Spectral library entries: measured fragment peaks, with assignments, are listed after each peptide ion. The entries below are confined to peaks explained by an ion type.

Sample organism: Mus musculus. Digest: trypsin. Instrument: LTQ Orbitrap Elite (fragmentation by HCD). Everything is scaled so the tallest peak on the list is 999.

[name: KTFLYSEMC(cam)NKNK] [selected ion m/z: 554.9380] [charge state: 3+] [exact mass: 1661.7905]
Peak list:
129.102, 999 "y1-H2O+" / 136.075, 341 "immonium Y" / 147.112, 282 "y1+" / 663.329, 280 "y5+" /
1010.441, 253 "y8+" / 717.336, 240 "y11++" / 794.368, 214 "y6+" / 587.258, 213 "y9++" /
261.157, 201 "y2+" / 1173.504, 198 "y9+" / 768.364, 174 "y12++ isotope" / 130.086, 173 "y1-NH3+" /
120.081, 168 "immonium F" / 767.861, 140 "y12++" / 503.295, 134 "y4+"
Certainty: 0.99

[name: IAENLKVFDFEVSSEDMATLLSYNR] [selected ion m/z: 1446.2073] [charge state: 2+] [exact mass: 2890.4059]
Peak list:
768.460, 999 "b7+" / 1437.209, 889 "p-H2O++" / 1486.681, 880 "y13+" / 428.214, 638 "b4+" /
539.258, 590 "y4+" / 541.299, 534 "b5+" / 1068.545, 531 "y9+" / 1861.858, 511 "y16+" /
1030.556, 441 "b9+" / 915.528, 415 "b8+" / 652.350, 380 "y5+" / 1585.748, 377 "y14+" /
513.304, 332 "a5+" / 750.449, 325 "b7-H2O+" / 669.389, 314 "b6+" / 1405.713, 313 "b12+" /
1176.067, 313 "y20++" / 1714.777, 301 "y15+" / 1976.876, 261 "y17+"
Certainty: 0.99